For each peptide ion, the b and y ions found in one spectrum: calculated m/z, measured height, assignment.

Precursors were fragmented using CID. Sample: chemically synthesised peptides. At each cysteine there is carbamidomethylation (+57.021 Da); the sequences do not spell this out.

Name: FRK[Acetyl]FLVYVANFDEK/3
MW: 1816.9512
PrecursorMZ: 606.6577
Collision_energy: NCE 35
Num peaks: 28
276.155 40 y2
304.177 10 b2
362.169 20 y6++
367.721 100 b5++
391.182 50 y3
411.703 120 y7++
417.255 400 b6++
474.282 60 b3
493.235 579 y8++
498.787 529 b7++
538.251 80 y4
542.769 100 y9++
548.321 999 b8++
583.840 559 b9++
621.351 20 b4
640.861 120 b10++
652.294 450 y5
714.395 90 b11++
723.331 979 y6
734.435 150 b5
771.909 80 b12++
822.399 420 y7
833.503 390 b6
836.430 90 b13++
985.463 430 y8
996.567 170 b7
1084.531 50 y9
1095.635 20 b8

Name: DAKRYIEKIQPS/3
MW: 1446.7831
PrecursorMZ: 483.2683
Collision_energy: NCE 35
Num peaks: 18
187.071 62 b2
203.103 562 y2
351.195 62 y6++
374.211 94 b6++
407.737 31 y7++
471.267 655 b4
502.780 94 b8++
559.322 187 b9++
567.319 250 y9++
572.340 62 y5
623.351 999 b10++
631.367 624 y10++
634.331 31 b5
666.885 62 y11++
671.878 62 b11++
701.383 125 y6
747.415 62 b6
876.457 62 b7

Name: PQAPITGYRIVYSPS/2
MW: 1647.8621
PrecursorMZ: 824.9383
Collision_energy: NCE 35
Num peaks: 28
290.135 120 y3
297.156 270 b3
394.208 20 b4
453.198 40 y4
492.761 60 y8++
507.293 80 b5
549.309 110 b10++
552.266 20 y5
598.843 150 b11++
608.340 60 b6
628.338 20 y11++
665.362 70 b7
676.864 50 y12++
680.375 370 b12++
712.383 110 y13++
723.891 879 b13++
772.417 210 b14++
776.412 30 y14++
984.526 180 b9
1041.536 290 y9
1097.610 140 b10
1142.584 310 y10
1196.679 490 b11
1255.668 50 y11
1352.721 999 y12
1359.742 410 b12
1423.758 440 y13
1446.774 519 b13

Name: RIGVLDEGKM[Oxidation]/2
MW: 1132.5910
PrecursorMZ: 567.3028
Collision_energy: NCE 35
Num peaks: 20
166.053 93 y1
270.192 40 b2
294.148 53 y2
298.123 13 y5++
327.214 13 b3
351.170 173 y3
392.222 13 b7++
420.732 27 b8++
426.282 173 b4
480.212 333 y4
484.780 173 b9++
489.252 40 y9++
539.366 466 b5
595.239 67 y5
654.393 999 b6
708.323 67 y6
783.436 573 b7
840.457 533 b8
864.413 40 y8
968.552 693 b9

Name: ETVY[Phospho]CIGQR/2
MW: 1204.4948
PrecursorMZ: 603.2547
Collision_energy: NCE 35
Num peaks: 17
175.119 50 y1
303.178 90 y2
330.166 10 b3
360.199 999 y3
438.675 70 y6++
473.283 140 y4
488.210 410 y7++
538.733 50 y8++
573.196 70 b4
633.314 310 y5
733.226 10 b5
846.310 60 b6
876.343 440 y6
903.332 20 b7
975.412 70 y7
1031.390 40 b8
1076.459 10 y8

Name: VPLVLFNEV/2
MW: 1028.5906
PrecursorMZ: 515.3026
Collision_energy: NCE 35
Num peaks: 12
247.129 68 y2
310.213 68 b3
361.172 288 y3
409.281 203 b4
508.240 237 y4
522.365 390 b5
621.324 102 y5
669.433 305 b6
720.393 51 y6
783.476 203 b7
912.519 999 b8
930.529 17 y8